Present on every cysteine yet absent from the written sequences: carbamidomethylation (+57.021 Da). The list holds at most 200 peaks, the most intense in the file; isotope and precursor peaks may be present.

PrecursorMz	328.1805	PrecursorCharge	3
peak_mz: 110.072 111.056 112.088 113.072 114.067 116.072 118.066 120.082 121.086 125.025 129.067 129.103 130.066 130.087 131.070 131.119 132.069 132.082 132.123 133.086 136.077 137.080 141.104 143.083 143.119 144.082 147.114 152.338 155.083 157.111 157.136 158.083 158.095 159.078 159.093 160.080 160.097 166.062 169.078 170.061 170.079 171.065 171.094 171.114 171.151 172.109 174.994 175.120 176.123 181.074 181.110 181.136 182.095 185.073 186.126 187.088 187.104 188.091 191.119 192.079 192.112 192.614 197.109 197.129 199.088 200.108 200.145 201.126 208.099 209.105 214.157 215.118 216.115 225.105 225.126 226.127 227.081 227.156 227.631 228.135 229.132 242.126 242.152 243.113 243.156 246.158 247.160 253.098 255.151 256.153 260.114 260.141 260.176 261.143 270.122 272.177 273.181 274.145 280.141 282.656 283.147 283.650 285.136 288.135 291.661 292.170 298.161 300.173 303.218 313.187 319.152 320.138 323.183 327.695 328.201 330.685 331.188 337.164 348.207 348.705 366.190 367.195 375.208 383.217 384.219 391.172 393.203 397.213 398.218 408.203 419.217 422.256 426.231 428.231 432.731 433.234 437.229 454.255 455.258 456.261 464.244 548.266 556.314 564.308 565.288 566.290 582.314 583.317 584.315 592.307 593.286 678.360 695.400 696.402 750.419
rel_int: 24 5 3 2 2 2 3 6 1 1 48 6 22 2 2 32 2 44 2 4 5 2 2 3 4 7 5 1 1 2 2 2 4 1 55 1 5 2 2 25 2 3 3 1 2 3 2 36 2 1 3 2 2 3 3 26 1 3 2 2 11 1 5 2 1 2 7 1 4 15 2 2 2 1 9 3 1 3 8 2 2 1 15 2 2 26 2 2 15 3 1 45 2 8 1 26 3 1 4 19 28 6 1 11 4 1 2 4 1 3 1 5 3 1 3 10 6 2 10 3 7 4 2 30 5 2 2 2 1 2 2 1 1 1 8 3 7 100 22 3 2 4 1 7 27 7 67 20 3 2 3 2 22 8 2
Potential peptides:
#1 TWLQAHAR 99%
Calculated mass: 981.5144 Da; Precursor error: +5.3 ppm; Explained intensity: 60%; Bonds covered: 6 of 7; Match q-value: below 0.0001; From protein: Dipeptidyl peptidase 3 (101739960, A0A8R1WH64); Species: Bombyx mori; Observed mass: 981.520 Da; Order taken from the database: T1-W2
Annotation: imm. H 110.072, imm. R-NH3 112.088, y1-H2O 157.111, y1-NH3 158.095, imm. W 159.093, imm. W isotope 160.097, y1 175.120, y1 isotope 176.123, internal AH-CO 181.110, y3^2+ 192.112, y3^2+ isotope 192.614, internal AH 209.105, internal LQ-CO 214.157, y4^2+ 227.631, y4^2+ isotope 228.135, y2-NH3 229.132, internal LQ 242.152, internal LQ isotope 243.156, y2 246.158, y2 isotope 247.160, a2 260.141, a2 isotope 261.143, b2-H2O 270.122, internal WL-CO 272.177, internal WL-CO isotope 273.181, internal AHA 280.141, y5-NH3^2+ 283.147, y5-NH3^2+ isotope 283.650, b2 288.135, y5^2+ 291.661, internal WL 300.173, internal LQA 313.187, internal QAH 337.164, y6^2+ 348.207, y6^2+ isotope 348.705, y3-NH3 366.190, y3-NH3 isotope 367.195, y3 383.217, y3 isotope 384.219, internal QAHA 408.203, internal WLQ 428.231, y7-NH3^2+ 432.731, y7-NH3^2+ isotope 433.234, y4-NH3 437.229, y4 454.255, y4 isotope 455.258, y4 2nd isotope 456.261, y5-NH3 565.288, y5-NH3 isotope 566.290, y5 582.314, y5 isotope 583.317, y5 2nd isotope 584.315, y6 695.400, y6 isotope 696.402

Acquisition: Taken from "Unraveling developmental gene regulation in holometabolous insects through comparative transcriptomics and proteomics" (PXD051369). Species of origin: Bombyx mori. Sample details: material: whole animal; time: egg, freshly laid (white); stage: egg. Enzyme: trypsin. Run on Orbitrap Exploris 480, fragmented with HCD.